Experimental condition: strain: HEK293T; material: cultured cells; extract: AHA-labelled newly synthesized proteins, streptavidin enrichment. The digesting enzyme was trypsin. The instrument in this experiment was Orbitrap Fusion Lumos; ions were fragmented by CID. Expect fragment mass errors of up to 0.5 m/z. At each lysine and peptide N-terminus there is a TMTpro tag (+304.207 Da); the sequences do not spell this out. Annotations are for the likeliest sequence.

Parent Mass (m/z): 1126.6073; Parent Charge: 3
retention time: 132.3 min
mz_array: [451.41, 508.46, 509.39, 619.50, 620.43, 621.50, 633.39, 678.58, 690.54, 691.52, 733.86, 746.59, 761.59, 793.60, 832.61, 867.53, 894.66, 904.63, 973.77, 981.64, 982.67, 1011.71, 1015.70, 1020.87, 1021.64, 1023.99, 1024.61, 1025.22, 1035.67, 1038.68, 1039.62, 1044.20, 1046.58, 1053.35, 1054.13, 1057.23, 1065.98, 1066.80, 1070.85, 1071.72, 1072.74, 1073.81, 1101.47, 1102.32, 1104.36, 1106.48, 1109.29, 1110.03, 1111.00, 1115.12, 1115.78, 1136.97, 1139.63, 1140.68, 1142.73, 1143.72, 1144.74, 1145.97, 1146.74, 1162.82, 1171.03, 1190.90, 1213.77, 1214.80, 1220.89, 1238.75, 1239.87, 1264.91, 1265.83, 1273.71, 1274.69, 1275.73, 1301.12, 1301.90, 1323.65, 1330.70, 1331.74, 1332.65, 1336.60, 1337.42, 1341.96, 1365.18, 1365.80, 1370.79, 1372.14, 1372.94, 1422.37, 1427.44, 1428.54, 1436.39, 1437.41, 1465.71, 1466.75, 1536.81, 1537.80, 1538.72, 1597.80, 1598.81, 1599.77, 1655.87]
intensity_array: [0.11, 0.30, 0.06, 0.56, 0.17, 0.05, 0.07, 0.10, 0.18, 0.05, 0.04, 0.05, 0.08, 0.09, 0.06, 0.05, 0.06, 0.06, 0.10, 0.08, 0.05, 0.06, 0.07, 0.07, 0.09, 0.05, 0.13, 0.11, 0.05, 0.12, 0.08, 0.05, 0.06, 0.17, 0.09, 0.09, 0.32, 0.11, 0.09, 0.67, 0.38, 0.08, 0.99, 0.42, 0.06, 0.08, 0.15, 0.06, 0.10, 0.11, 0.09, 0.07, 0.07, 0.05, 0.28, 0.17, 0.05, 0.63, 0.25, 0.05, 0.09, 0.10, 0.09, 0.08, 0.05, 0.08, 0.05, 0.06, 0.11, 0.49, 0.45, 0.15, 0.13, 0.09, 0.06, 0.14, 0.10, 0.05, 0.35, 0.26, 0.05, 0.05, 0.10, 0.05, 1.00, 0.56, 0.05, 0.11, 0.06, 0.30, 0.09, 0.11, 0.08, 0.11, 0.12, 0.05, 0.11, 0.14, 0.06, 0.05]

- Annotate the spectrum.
  451.41  y1
508.46  y2
678.58  y4
793.60  y5
894.66  y6
981.64  y7
1038.68  y8
1139.63  y9
1238.75  y10
1024.61  y18(2+)
1053.35  y19(2+)
746.59  b4
1046.58  b7
1273.71  b10
1330.70  b11
1597.80  b14
1070.85  b19(2+)
1171.03  b21(2+)
619.50  a3
509.39  y2 isotope
982.67  y7 isotope
1039.62  y8 isotope
1140.68  y9 isotope
1239.87  y10 isotope
1274.69  b10 isotope
1331.74  b11 isotope

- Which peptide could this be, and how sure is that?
    VWGVGNEAGVGPGLGEWAVVTGSTDGIGK (confidence 0.99)

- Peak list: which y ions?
  y1, y2, y4, y5, y6, y7, y8, y9, y10, y18 and y19.

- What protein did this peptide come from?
  Very-long-chain 3-oxoacyl-CoA reductase (HSD17B12, Q53GQ0), residues 36 to 64.